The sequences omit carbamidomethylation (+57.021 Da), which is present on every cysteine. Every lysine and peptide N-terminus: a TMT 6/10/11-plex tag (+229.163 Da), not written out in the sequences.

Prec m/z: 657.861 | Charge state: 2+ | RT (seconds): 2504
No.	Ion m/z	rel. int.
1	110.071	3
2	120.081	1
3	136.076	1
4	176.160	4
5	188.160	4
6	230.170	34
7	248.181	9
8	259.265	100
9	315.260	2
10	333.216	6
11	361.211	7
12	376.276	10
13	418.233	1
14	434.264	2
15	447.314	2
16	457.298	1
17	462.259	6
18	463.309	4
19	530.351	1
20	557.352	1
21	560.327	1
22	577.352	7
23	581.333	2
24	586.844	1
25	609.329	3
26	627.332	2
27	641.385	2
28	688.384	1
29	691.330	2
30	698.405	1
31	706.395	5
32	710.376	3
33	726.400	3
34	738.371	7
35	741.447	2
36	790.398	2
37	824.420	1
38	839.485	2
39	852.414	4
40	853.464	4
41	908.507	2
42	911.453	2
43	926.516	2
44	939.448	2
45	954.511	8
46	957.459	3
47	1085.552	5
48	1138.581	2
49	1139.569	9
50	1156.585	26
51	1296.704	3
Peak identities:
| m/z | ion |
|---|---|
| 120.081 | immonium F |
| 230.170 | cleaved tag |
| 333.216 | a1 |
| 361.211 | b1 |
| 376.276 | y1 |
| 418.233 | y5-H2O²⁺ |
| 434.264 | a2 |
| 462.259 | b2 |
| 463.309 | y2 |
| 560.327 | y3-NH3 |
| 577.352 | y3 |
| 581.333 | a3 |
| 609.329 | b3 |
| 688.384 | y4-H2O |
| 706.395 | y4 |
| 710.376 | a4 |
| 738.371 | b4 |
| 824.420 | a5 |
| 852.414 | b5 |
| 853.464 | y5 |
| 911.453 | a6 |
| 939.448 | b6 |
| 954.511 | y6 |
Matches:
  MTFENSK (prob. 99%)
Matched intensity: 38%; Backbone bonds with an ion: 6 of 6; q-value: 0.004; From protein: Spore coat protein GerQ (gerQ, P39620); Protein positions: 115-121; Taxon: Bacillus subtilis; Specificity: one end was not made by the enzyme; Residues the ladder does not order: none

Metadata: Sample source (organism): Bacillus subtilis PY79. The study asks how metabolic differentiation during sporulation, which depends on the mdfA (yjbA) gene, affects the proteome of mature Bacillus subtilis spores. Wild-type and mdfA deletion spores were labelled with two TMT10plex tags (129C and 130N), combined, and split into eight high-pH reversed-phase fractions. Experimental condition: strain: PY79; material: mature spores; extract: high pH reversed-phase peptide fraction; fraction: 5. Digestion enzyme: trypsin. The mass spectrometer was Orbitrap Fusion.